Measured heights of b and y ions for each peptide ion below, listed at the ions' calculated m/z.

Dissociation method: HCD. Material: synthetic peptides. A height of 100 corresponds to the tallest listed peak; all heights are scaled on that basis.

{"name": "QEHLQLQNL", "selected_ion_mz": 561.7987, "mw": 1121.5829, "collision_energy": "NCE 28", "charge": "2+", "x": [749.394, 877.453, 636.310, 246.145, 439.230, 508.251, 375.201, 496.251, 132.102, 395.167, 991.496, 318.659, 374.203, 258.108, 615.346], "abundance": [100.0, 96.0, 91.0, 83.0, 35.0, 35.0, 27.0, 23.0, 20.0, 20.0, 19.0, 14.0, 12.0, 2.0, 2.0], "assignment": ["b6", "b7", "b5", "y2", "b7^2+", "b4", "b6^2+", "b8^2+", "y1", "b3", "b8", "b5^2+", "y3", "b2", "y5"]}

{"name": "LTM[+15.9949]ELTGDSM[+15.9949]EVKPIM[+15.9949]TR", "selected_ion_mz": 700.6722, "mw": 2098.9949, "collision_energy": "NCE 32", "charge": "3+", "x": [748.858, 633.339, 698.334, 805.400, 869.921, 612.310, 761.434, 491.217, 215.139, 943.439, 860.502, 175.119, 669.823, 362.174, 989.545, 423.202, 276.167, 568.794, 604.301, 381.221, 536.286], "abundance": [100.0, 80.0, 50.0, 46.0, 35.0, 29.0, 27.0, 22.0, 21.0, 13.0, 12.0, 11.0, 11.0, 8.0, 7.0, 5.0, 4.0, 4.0, 4.0, 3.0, 3.0], "assignment": ["y13^2+", "y5", "y12^2+", "y14^2+", "y15^2+", "y10^2+", "y6", "b4", "b2", "y16^2+", "y7", "y1", "y11^2+", "b3", "y8", "y3", "y2", "y9^2+", "b5", "y6^2+", "y4"]}

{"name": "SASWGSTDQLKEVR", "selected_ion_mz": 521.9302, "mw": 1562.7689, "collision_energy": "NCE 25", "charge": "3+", "x": [566.801, 703.357, 659.841, 159.076, 538.291, 274.187, 246.108, 494.775, 738.876, 1132.596, 403.230, 175.119, 531.325, 695.336, 772.468], "abundance": [100.0, 67.0, 38.0, 16.0, 10.0, 6.0, 3.0, 3.0, 3.0, 3.0, 2.0, 1.0, 1.0, 1.0, 1.0], "assignment": ["y10^2+", "y12^2+", "y11^2+", "b2", "y9^2+", "y2", "b3", "y8^2+", "y13^2+", "y10", "y3", "y1", "y4", "b13^2+", "y6"]}

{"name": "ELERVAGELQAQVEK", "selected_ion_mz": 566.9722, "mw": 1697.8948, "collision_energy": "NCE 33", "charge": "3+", "x": [574.320, 702.378, 884.447, 147.113, 375.224, 276.155, 728.891, 815.462, 503.282, 243.134, 755.405, 997.531, 1001.526, 408.235, 627.346, 528.278, 785.433, 664.370, 442.727, 351.693, 499.269, 563.299, 944.505, 1125.590], "abundance": [100.0, 86.0, 72.0, 29.0, 27.0, 26.0, 25.0, 25.0, 18.0, 15.0, 14.0, 13.0, 11.0, 8.0, 7.0, 6.0, 6.0, 5.0, 4.0, 3.0, 3.0, 3.0, 3.0, 2.0], "assignment": ["y5", "y6", "b8", "y1", "y3", "y2", "y13^2+", "y7", "y4", "b2", "b7", "b9", "y9", "y7^2+", "b5", "b4", "y14^2+", "y12^2+", "b8^2+", "y6^2+", "b9^2+", "b10^2+", "y8", "b10"]}

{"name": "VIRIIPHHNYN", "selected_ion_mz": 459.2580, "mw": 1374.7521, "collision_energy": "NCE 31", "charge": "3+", "x": [540.825, 133.061, 829.541, 482.345, 595.429, 483.803, 622.357, 369.261, 781.338, 241.676, 296.124, 547.226, 298.218, 346.745, 213.160], "abundance": [100.0, 39.0, 28.0, 27.0, 25.0, 22.0, 16.0, 9.0, 4.0, 3.0, 3.0, 3.0, 2.0, 2.0, 1.0], "assignment": ["b9^2+", "y1", "b7", "b4", "b5", "b8^2+", "b10^2+", "b3", "y6", "b4^2+", "y2", "y4", "b5^2+", "b6^2+", "b2"]}

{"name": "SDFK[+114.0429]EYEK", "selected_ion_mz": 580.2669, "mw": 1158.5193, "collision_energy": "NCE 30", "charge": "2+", "x": [810.399, 479.237, 957.468, 568.261, 147.113, 350.135, 203.066, 439.219, 276.155, 536.751, 592.273, 721.315, 1013.421, 1072.495, 884.378], "abundance": [100.0, 97.0, 73.0, 70.0, 50.0, 49.0, 43.0, 33.0, 20.0, 15.0, 11.0, 11.0, 11.0, 8.0, 6.0], "assignment": ["y5", "y6^2+", "y6", "y4", "y1", "b3", "b2", "y3", "y2", "y7^2+", "b4", "b5", "b7", "y7", "b6"]}

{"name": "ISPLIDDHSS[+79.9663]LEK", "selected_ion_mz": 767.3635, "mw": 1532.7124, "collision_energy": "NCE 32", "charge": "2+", "x": [667.305, 1010.383, 147.113, 298.176, 201.123, 1123.467, 411.260, 895.356, 780.329, 276.155, 710.821, 1333.604, 389.239, 556.238], "abundance": [100.0, 54.0, 50.0, 48.0, 44.0, 39.0, 38.0, 27.0, 23.0, 19.0, 17.0, 17.0, 11.0, 9.0], "assignment": ["y11^2+", "y8", "y1", "b3", "b2", "y9", "b4", "y7", "y6", "y2", "y12^2+", "y11", "y3", "y4"]}

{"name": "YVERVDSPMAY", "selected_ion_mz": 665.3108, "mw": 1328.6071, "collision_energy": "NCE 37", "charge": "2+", "x": [849.410, 182.081, 762.378, 1077.503, 253.118, 548.283, 263.139, 473.735, 1067.483, 1148.541, 425.209, 647.351, 946.463, 481.212, 381.693, 384.159, 1166.551], "abundance": [100.0, 97.0, 78.0, 36.0, 30.0, 16.0, 11.0, 10.0, 8.0, 8.0, 6.0, 6.0, 4.0, 3.0, 2.0, 2.0, 2.0], "assignment": ["b7", "y1", "b6", "b9", "y2", "b4", "b2", "b8^2+", "y9", "b10", "b7^2+", "b5", "b8", "y4", "b6^2+", "y3", "y10"]}

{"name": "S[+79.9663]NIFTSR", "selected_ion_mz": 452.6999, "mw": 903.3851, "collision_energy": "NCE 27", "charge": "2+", "x": [510.267, 363.199, 623.351, 262.151, 175.119, 282.049, 395.133, 737.394, 312.179], "abundance": [100.0, 39.0, 16.0, 6.0, 4.0, 4.0, 4.0, 3.0, 2.0], "assignment": ["y4", "y3", "y5", "y2", "y1", "b2", "b3", "y6", "y5^2+"]}

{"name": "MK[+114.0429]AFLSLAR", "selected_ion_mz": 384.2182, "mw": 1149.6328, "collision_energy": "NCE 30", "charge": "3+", "x": [446.272, 246.156, 359.240, 175.119, 592.291, 559.356, 445.223, 374.186, 777.462, 705.375, 706.425, 180.124, 223.640, 792.407], "abundance": [100.0, 36.0, 31.0, 23.0, 17.0, 15.0, 9.0, 5.0, 4.0, 3.0, 3.0, 2.0, 2.0, 1.0], "assignment": ["y4", "y2", "y3", "y1", "b4", "y5", "b3", "b2", "y7", "b5", "y6", "y3^2+", "y4^2+", "b6"]}